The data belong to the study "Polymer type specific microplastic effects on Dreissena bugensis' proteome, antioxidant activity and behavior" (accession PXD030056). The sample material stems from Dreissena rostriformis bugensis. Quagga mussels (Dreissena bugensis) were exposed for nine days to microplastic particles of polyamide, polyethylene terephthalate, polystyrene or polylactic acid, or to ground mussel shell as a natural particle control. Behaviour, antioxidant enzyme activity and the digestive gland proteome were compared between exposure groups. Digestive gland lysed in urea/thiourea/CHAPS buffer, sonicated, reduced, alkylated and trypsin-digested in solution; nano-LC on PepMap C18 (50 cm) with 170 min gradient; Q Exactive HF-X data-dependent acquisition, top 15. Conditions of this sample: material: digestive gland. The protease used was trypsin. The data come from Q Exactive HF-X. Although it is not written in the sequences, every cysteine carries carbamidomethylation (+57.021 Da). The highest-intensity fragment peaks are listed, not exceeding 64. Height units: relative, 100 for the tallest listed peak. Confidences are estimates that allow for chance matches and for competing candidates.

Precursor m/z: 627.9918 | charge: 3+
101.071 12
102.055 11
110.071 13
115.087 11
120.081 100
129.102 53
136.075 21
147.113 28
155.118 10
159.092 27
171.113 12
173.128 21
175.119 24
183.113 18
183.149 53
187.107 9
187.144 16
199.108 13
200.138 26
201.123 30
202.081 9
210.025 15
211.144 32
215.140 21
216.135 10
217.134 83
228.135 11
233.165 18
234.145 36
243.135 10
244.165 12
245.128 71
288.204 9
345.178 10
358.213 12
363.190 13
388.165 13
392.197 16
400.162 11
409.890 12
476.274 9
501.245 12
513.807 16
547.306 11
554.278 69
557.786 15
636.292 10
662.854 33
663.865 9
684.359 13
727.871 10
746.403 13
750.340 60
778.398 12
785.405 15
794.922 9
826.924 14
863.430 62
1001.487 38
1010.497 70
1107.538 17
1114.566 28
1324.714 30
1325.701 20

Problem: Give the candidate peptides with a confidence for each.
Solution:
  ISNGWPILSETHQMLR (confident, 99%)

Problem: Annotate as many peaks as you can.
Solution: {"immonium Q": 101.071, "immonium E": 102.055, "immonium H": 110.071, "immonium W": 159.092, "a2+": 173.128, "y1+": 175.119, "b2-H2O+": 183.113, "b2+": 201.123, "y2+": 288.204, "y8++": 501.245, "y4+": 547.306, "y9++": 557.786, "y11++": 662.854, "y5+": 684.359, "y6+": 785.405, "y8+": 1001.487, "y9+": 1114.566, "y11+": 1324.714}